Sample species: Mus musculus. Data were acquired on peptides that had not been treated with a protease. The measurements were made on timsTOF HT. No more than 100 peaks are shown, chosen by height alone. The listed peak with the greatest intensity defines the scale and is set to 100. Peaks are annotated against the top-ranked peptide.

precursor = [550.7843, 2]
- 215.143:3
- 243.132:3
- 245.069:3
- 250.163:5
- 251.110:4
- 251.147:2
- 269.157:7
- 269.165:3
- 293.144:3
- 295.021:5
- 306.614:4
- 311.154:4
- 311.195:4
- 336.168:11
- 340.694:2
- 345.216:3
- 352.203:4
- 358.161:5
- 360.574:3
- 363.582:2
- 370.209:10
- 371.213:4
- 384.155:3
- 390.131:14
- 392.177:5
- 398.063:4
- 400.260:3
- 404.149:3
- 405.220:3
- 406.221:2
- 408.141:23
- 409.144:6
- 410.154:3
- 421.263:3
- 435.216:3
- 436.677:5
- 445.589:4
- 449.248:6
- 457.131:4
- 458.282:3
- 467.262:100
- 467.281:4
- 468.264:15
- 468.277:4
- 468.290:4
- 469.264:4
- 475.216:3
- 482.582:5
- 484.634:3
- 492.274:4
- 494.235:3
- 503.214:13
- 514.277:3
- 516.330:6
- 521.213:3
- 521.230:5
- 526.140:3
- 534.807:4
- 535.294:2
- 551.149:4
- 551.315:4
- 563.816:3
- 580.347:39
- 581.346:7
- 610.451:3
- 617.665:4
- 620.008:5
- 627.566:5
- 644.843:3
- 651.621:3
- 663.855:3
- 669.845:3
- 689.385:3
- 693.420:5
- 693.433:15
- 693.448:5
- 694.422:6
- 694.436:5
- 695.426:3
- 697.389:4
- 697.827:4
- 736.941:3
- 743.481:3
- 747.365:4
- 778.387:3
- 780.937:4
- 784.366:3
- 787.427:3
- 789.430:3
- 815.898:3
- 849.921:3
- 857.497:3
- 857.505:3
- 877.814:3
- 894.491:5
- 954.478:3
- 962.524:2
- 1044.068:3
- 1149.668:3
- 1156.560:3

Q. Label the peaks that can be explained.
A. 269.157 = y2, 370.209 = y3, 467.262 = y4, 580.347 = y5, 693.433 = y6, 408.141 = b3, 521.230 = b4, 352.203 = y3-H2O, 449.248 = y4-H2O, 390.131 = b3-H2O, 503.214 = b4-H2O, 336.168 = int(PTH), 371.213 = y3 iso1, 409.144 = b3 iso1, 468.264 = y4 iso1, 469.264 = y4 iso2, 581.346 = y5 iso1, 694.436 = y6 iso1

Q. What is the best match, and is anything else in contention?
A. EDYLLPTHL
Confidence: 0.99
Alternative assignments: none in contention

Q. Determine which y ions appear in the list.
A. y2, y3, y4, y5 and y6.

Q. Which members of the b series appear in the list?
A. b3 and b4.

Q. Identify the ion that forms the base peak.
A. The signal at m/z 467.262 is annotated y4: the last 4 residues (PTHL), charge 1+.

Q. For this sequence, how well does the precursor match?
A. The theoretical m/z is 550.7848, which gives an error of -0.8 ppm.